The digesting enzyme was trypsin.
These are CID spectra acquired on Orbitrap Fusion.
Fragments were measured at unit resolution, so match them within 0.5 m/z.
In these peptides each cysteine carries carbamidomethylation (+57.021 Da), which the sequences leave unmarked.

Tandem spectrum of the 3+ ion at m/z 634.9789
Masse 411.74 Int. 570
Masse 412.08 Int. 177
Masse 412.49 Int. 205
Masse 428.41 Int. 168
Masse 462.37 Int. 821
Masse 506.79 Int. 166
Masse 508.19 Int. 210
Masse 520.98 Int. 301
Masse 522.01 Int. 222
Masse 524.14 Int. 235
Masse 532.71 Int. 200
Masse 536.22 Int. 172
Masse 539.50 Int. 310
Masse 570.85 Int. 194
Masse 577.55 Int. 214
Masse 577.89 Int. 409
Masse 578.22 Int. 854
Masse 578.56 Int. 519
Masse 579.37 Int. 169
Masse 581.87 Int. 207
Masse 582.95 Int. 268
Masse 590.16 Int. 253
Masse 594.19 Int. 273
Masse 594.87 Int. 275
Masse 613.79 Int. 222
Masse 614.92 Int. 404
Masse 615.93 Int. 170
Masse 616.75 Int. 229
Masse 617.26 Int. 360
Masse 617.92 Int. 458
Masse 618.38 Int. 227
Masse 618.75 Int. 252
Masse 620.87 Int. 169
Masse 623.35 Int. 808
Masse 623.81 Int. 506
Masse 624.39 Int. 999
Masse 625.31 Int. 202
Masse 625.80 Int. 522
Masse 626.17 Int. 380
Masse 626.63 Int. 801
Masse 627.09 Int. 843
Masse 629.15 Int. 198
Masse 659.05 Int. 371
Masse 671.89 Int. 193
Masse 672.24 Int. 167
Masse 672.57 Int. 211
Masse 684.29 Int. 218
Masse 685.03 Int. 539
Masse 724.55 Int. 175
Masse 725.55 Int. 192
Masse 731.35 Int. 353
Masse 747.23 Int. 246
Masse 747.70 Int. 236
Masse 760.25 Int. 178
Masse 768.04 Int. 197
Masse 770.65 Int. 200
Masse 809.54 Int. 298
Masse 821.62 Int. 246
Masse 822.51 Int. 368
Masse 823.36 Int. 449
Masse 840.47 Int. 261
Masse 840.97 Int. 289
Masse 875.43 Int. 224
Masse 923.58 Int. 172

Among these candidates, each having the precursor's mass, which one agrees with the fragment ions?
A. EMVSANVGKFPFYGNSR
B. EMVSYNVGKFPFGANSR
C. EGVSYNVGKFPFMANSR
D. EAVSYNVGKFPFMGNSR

EGVSYNVGKFPFMANSR (C). Series b and y, matched ions: 4 for A, 6 for B, 11 for C and 2 for D.

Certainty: secure
Peak annotations:
  536.22 b5
  577.89 y10 2+
  578.22 y5
  590.16 b11 2+
  629.15 parent-H2O 3+
  684.29 y12 2+
  725.55 y6
  809.54 y14 2+
  821.62 b15 2+
  822.51 y7